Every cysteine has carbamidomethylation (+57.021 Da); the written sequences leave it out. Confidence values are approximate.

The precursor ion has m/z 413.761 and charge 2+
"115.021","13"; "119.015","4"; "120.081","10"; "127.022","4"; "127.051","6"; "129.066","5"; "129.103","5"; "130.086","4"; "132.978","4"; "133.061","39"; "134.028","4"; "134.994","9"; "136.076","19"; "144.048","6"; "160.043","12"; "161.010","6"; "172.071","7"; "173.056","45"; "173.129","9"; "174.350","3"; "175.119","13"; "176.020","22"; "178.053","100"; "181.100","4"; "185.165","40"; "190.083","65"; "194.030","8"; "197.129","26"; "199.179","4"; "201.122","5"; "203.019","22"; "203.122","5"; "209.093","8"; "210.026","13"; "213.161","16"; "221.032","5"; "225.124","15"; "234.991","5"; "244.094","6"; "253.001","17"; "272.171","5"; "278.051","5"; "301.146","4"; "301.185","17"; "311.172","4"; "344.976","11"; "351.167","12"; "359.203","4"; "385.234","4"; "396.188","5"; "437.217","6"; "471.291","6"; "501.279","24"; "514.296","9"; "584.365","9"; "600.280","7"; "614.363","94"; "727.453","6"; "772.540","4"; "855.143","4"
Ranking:
1) VIITQPR, 95%
Mods: none
Explained intensity: 23%
Bond coverage: 5 of 6
Protein: ATP-dependent RNA helicase DHX30 (DHX30, Q7L2E3)
Residues: 486-492
Specificity: one end was not made by the enzyme
Stretches of unproven order: T4-Q5
Peak identities: y5 614.363; a2 185.165; y4 501.279; b2 213.161; y1 175.119; y6 727.453; y2 272.171

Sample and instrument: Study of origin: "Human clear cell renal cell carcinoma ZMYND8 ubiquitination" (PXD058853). The sample under study is from Homo sapiens. The sample: strain: HEK293T; material: cell lysate immunoprecipitate; genotype: overexpression of tagged ZMYND8, ubiquitin and SPOP. enzyme=trypsin. The mass spectrometer used for acquisition was LTQ Orbitrap Elite. Multiply charged fragments may be listed at their singly charged m/z, since the data were charge-deconvoluted.